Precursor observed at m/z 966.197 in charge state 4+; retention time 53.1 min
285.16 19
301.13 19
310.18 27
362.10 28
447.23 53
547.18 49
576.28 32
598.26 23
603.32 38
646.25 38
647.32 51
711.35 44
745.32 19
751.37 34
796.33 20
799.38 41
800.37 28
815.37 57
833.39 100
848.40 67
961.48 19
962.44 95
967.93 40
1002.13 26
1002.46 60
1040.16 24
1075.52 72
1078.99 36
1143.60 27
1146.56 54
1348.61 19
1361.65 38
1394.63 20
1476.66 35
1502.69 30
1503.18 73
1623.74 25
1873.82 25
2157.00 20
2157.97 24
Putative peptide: DDMQGVVLPAHYEIHPWSYFDSQALEWAEHYK (99%)
Formula: C179H245N43O52S
Monoisotopic mass: 3860.7569 Da
Species: Drosophila melanogaster
Observed mass: 3860.759 Da
Order not shown by the fragments: D1-M3, Q4-G5, P9-H15, P16-W17, S18-Y19, S22-Q23, Y31-K32
Marked peaks: 310.18 [y_2 +YK] | 447.23 [y_3 +H] | 576.28 [y_4 +E] | 647.32 [y_5 +A] | 833.39 [y_6 +W] | 962.44 [y_7 +E] | 1075.52 [y_8 +L] | 1146.56 [y_9 +A] | 1361.65 [y_11 +SQ] | 1476.66 [y_12 +D] | 1623.74 [y_13 +F] | 1873.82 [y_15 +SY] | 2157.00 [y_17 +PW] | 1078.99 [y_17^2] | 1502.69 [y_24^2] | 1002.13 [y_24^3] | 362.10 [b_3 +DDM] | 547.18 [b_5 +QG] | 646.25 [b_6 +V] | 745.32 [b_7 +V] | 815.37 [y_6-18] | 285.16 [int. QGV] | 301.13 [int. HY] | 598.26 [int. PAHYE] | 711.35 [int. PAHYEI] | 796.33 [int. PWSYFD] | 1503.18 [y_24^2 isotope]

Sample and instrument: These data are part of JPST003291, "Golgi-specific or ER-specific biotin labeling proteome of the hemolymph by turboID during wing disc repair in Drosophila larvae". The sample analysed here came from Drosophila melanogaster. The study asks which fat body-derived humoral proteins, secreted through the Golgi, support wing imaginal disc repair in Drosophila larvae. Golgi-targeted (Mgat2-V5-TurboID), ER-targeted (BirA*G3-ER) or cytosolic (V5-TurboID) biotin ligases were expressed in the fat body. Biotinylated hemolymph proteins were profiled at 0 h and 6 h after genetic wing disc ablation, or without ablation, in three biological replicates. Sample details: material: larval hemolymph; genotype: fat body Mgat2-V5-TurboID (Golgi-targeted); treatment: wing disc ablation. Proteins were proteolysed with trypsin. Mass spectrometer Q Exactive, fragmentation HCD.